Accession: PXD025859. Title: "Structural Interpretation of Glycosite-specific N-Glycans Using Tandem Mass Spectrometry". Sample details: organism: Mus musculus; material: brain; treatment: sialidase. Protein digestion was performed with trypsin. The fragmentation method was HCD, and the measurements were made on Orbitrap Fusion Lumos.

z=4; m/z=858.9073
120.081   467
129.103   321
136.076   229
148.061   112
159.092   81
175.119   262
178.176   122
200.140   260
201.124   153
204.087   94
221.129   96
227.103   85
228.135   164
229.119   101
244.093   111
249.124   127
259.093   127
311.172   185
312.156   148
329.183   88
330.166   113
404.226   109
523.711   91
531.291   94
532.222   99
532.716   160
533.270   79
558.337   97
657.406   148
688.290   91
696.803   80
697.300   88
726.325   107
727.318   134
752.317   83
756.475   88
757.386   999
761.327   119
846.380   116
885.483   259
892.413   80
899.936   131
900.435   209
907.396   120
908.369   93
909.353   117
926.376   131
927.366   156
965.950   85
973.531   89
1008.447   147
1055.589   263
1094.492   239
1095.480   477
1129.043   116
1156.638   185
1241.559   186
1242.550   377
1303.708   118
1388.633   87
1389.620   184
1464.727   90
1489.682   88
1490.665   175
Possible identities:
- EGSSHNWQHITDQ[Deamidated]IGMFC[Carbamidomethyl]FTGLKPEQVER (confidence 0.80)
- EGSSHNWQHITDQIGMFC[Carbamidomethyl]FTGLKPEQVER selected as M+1 (confidence 0.10)
Explained peaks for the leading candidate: imm. F at 120.081, imm. W at 159.092, y1 at 175.119, int(ITD-H2O) at 312.156, int(ITD) at 330.166, b9-NH3²⁺ at 523.711, y4 at 531.291, b9²⁺ at 532.222, b12-NH3²⁺ at 688.290, b12²⁺ at 696.803, b12²⁺ isotope at 697.300, b13-H2O²⁺ at 752.317, y6 at 757.386, b13²⁺ at 761.327, b15²⁺ at 846.380, y7 at 885.483, y15²⁺ at 899.936, y15²⁺ isotope at 900.435, b8-H2O at 908.369, b8-NH3 at 909.353, b8 at 926.376, y9 at 1055.589, y19²⁺ at 1129.043, y10 at 1156.638, y11 at 1303.708